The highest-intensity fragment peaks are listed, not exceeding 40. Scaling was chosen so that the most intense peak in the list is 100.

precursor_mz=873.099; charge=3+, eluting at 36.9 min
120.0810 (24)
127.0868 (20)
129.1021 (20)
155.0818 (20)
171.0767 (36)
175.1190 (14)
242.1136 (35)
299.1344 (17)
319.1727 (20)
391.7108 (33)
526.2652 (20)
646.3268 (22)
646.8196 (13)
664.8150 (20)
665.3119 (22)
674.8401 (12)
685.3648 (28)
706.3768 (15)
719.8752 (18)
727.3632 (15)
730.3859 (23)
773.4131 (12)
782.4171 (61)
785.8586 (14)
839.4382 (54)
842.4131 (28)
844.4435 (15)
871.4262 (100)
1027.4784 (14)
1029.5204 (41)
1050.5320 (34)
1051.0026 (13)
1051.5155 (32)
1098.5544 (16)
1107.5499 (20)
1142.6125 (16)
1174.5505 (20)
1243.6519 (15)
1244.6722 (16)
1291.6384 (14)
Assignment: DYALLGPEHPAGAGAAEPQGWIHFI (0.55)
Neutral mass: 2616.275 Da
Identified fragments: immonium F (120.08), b13++ (646.82), y14++ (727.36), b7 (730.39), y17-NH3++ (871.43)

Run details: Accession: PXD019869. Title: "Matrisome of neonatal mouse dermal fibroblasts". Material from Mus musculus was analysed. Conditions of this sample: material: extracellular matrix deposited by neonatal dermal fibroblasts; genotype: Spag17 heterozygous; extract: decellularized matrix, urea solubilized, deglycosylated, Lys-C/trypsin digest. Peptides were generated by digestion with trypsin. Note that the instrument was LTQ Orbitrap Velos.